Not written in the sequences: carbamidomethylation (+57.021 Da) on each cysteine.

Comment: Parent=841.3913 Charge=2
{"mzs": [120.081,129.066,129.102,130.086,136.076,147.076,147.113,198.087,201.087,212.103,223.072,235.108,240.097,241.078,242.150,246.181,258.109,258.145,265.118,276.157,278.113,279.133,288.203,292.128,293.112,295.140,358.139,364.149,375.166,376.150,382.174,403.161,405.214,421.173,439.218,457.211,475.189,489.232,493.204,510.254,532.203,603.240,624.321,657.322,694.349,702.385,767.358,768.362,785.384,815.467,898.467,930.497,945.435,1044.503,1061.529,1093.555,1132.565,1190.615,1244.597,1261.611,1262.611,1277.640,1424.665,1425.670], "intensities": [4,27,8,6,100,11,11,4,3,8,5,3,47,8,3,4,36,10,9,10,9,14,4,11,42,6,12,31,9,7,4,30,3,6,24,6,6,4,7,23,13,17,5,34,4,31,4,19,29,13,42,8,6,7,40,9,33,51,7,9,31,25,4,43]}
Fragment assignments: y1 +K at 147.113, y2 +E at 276.157, y3 +Y at 439.218, y4 +A at 510.254, y5 +F at 657.322, y6 +Q at 785.384, y7 +L at 898.467, y8 +Y at 1061.529, y9 +A at 1132.565, y10 +E at 1261.611, y11 +Y at 1424.665, b2 +EQ at 258.109, b3 +Y at 421.173, y1-18 at 129.102, y1-17 at 130.086, y2-18 at 258.145, y6-17 at 768.362, y8-17 at 1044.503, y10-17 at 1244.597, b2-18 at 240.097, b2-17 at 241.078, b3-18 at 403.161, b4-18 at 532.203, b5-18 at 603.240, internal EA at 201.087, internal AY at 235.108, internal LQ at 242.150, internal YE-28 at 265.118, internal QY at 292.128, internal YE at 293.112, internal YEA at 364.149, internal FAY at 382.174, internal YLQ at 405.214, F immonium at 120.081, Y immonium at 136.076
Candidate: EQYEAYLQFAYEK [0.99]
Mods: none; Intensity explained: 65%; Cleavages seen: 11 of 12; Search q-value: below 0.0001; Precursor neutral mass: 1680.768 Da; Stretches of unproven order: E1-Q2
Probably mixed in: GGYQSPYDLPMEVVK (2+), giving y2 at 246.181, b3 at 278.113, b5 at 493.204, y6 at 702.385, y7 at 815.467, y8 at 930.497, y9 at 1093.555, y10 at 1190.615, y11 at 1277.640

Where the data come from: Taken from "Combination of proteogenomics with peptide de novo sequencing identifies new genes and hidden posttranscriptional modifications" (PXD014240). The origin of the sample is Sordaria macrospora. Conditions of this sample: strain: R19027 (wild type); genotype: wild type; genome: PRJNA391581; material: mycelium; time: 7 days; medium: BMM liquid medium; method: trypsin digestion, pH 8. Digestion of the proteins employed trypsin.